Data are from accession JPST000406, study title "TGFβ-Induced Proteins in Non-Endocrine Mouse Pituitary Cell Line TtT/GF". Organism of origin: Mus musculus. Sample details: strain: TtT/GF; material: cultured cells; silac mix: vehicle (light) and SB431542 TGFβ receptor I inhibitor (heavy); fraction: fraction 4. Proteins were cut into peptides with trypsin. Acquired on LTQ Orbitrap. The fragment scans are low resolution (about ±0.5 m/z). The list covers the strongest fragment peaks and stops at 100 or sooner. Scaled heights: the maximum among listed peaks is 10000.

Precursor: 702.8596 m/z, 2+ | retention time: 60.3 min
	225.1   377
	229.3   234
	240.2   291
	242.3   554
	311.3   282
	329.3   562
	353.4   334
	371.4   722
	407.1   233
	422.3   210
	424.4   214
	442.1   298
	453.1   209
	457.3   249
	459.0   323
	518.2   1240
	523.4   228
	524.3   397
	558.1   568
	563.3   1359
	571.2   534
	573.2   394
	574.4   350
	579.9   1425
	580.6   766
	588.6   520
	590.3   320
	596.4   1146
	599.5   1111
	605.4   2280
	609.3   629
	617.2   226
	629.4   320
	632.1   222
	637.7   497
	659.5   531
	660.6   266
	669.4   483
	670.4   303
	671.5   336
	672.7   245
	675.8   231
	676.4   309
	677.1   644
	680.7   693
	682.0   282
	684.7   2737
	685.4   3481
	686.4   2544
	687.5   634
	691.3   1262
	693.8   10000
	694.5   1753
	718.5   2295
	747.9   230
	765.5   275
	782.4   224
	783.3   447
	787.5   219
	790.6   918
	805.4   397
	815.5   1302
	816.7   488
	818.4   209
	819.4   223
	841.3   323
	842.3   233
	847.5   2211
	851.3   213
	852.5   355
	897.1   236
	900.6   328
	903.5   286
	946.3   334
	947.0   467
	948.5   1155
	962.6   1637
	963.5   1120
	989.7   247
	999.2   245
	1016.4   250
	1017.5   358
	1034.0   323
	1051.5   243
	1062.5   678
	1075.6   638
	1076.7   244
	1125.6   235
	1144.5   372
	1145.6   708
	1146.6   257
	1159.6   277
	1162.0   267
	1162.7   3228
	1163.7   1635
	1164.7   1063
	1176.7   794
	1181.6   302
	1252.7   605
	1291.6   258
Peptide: LDNNTELSFFAK(+6.02) [99%]
Modified residues: a heavy SILAC label on K12; Formula: C57[13C]6H95N15O21; Matched intensity: 33%; Backbone bonds with an ion: 10 of 11; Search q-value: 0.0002; Taxon: Mus musculus
Peak assignments:
mz,ion
371.4,y3
518.2,y4
605.4,y5
718.5,y6
847.5,y7
948.5,y8
1176.7,y10
1291.6,y11
229.3,b2
457.3,b4
1181.6,b10
1252.7,b11
1159.6,y10-NH3
579.9,y10-H2O²⁺
782.4,b7-H2O
783.3,b7-NH3
1017.5,b9-NH3
693.8,prec-H2O²⁺